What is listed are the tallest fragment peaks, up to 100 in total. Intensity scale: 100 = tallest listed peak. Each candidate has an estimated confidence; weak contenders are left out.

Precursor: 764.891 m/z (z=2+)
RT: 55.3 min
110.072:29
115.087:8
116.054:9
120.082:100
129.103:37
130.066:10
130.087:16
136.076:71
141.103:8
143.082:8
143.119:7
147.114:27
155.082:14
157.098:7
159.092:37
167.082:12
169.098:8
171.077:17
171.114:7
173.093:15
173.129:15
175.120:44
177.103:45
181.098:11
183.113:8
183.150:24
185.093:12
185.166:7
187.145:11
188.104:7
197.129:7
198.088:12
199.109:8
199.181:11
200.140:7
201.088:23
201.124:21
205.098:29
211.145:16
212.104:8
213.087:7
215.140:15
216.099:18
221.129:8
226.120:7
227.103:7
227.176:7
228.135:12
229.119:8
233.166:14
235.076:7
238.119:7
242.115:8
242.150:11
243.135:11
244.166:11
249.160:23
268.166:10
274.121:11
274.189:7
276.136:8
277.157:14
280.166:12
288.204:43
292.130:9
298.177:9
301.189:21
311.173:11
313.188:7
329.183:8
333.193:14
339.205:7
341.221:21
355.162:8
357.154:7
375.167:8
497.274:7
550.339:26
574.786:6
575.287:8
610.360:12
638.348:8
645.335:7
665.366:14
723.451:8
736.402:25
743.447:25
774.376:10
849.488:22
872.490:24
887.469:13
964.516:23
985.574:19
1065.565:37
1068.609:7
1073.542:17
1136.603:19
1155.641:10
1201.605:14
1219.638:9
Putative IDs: {"GFSTATDLADYLVR": 0.99}
PTMs: none
Monoisotopic mass: 1527.7569 Da
Precursor neutral mass: 1527.767 Da
Assignments: 120.082 = Imm-F, 136.076 = Imm-Y, 175.120 = y1, 177.103 = a2, 205.098 = b2, 274.121 = b3-H2O, 274.189 = y2, 292.130 = b3, 375.167 = b4-H2O, 550.339 = y4, 665.366 = y5, 736.402 = y6, 849.488 = y7, 964.516 = y8, 1065.565 = y9, 1136.603 = y10, 1219.638 = y11-H2O

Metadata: Digestion of the proteins employed trypsin. Acquisition details: instrument Q Exactive HF-X, fragmentation HCD.